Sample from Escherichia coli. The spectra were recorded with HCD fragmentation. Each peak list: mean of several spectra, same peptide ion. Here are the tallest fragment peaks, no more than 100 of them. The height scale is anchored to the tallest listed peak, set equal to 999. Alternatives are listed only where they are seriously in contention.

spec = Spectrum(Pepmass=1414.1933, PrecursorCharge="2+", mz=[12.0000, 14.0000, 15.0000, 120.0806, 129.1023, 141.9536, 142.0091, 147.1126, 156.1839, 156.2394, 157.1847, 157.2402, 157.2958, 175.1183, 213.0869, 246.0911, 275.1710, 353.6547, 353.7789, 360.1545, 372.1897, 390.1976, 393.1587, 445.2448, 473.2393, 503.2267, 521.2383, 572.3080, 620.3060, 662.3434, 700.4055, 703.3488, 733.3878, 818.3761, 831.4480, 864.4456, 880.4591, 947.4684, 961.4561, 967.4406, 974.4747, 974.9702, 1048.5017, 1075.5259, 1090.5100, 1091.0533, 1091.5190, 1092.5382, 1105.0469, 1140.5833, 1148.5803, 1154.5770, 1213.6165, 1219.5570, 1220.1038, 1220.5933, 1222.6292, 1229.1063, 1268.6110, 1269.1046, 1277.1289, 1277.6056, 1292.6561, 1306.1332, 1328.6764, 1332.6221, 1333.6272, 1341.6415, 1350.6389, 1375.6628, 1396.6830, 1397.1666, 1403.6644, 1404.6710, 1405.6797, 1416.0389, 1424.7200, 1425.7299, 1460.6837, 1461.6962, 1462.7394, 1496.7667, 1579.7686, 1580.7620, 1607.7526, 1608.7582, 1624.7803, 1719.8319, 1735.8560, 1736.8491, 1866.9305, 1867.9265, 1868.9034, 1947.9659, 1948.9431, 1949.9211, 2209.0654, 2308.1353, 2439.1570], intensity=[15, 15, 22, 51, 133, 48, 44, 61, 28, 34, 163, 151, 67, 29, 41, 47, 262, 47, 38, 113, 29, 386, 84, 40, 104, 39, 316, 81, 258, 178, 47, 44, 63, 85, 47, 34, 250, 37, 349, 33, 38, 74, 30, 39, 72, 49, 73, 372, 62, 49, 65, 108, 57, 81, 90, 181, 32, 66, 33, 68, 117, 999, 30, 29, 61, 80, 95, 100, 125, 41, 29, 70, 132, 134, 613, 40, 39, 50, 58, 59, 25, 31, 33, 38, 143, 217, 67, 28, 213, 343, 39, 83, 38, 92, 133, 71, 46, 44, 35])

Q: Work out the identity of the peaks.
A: 147.1126: y1; 275.1710: y3; 390.1976: y4; 521.2383: y5; 620.3060: y6; 733.3878: y7; 880.4591: y8; 1092.5382: y10; 1424.7200: y13; 1866.9305: y17; 246.0911: b2; 393.1587: b3; 662.3434: b5; 961.4561: b8; 1332.6221: b11; 1403.6644: b12; 1460.6837: b13; 1607.7526: b14; 1735.8560: b15; 974.4747: b17++; 129.1023: y1-H2O; 372.1897: y4-H2O; 1375.6628: a12; 1579.7686: a14; 1405.6797: precursor-NH3++; 213.0869: internal PD; 360.1545: internal PDF; 473.2393: internal PDFI; 572.3080: internal PDFIV; 703.3488: internal PDFIVM; 120.0806: immonium F; 974.9702: b17++ isotope; 1333.6272: b11 isotope; 1404.6710: b12 isotope; 1425.7299: y13 isotope; 1461.6962: b13 isotope; 1580.7620: a14 isotope; 1608.7582: b14 isotope; 1736.8491: b15 isotope; 1867.9265: y17 isotope; 1868.9034: y17 2nd isotope

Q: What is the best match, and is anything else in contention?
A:
#1 NMFIRPSDEELAGFKPDFIVMN(+0.98)GAK | very high

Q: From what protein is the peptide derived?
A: Phosphoenolpyruvate carboxykinase (ATP) (pckA, P22259), residues 150 to 174.

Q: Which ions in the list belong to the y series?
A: y1, y3, y4, y5, y6, y7, y8, y10, y13 and y17.

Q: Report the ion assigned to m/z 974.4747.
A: The peak at m/z 974.4747 is b17++: the first 17 residues (NMFIRPSDEELAGFKPD), charge 2+.